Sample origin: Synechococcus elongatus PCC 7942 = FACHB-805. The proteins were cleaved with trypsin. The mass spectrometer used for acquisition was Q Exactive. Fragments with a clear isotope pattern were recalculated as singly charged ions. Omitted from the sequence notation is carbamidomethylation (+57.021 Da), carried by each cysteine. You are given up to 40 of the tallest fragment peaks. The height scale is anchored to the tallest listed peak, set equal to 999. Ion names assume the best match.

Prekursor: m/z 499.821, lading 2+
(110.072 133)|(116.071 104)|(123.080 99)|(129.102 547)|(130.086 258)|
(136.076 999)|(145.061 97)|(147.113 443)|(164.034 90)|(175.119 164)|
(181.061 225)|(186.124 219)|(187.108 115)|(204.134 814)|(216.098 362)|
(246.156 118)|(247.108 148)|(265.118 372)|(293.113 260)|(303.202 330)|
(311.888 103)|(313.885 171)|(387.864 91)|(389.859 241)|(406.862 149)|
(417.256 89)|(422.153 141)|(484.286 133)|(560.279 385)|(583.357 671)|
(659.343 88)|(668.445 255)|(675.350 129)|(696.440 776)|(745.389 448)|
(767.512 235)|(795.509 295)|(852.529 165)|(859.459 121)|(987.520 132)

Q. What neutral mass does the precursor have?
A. In daltons, 997.627, from (m/z − 1.00728) × 2.

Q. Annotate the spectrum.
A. {"147.113": "y(1) +K", "204.134": "y(2) +G", "303.202": "y(3) +V", "484.286": "b(4)", "583.357": "b(5) +V", "696.440": "b(6) +I", "795.509": "b(7) +V", "852.529": "b(8) +G", "129.102": "y(1)-H2O", "130.086": "y(1)-NH3", "186.124": "y(2)-H2O", "187.108": "y(2)-NH3", "668.445": "a(6)", "767.512": "a(7)"}

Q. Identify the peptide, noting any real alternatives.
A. RVEVVIVGK [99%]

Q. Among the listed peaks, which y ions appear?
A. y1, y2 and y3.

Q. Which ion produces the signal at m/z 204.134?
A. The signal at m/z 204.134 is annotated y(2): the last 2 residues (GK), charge 1+.

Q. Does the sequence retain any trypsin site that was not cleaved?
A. Uncut after R1; total 1.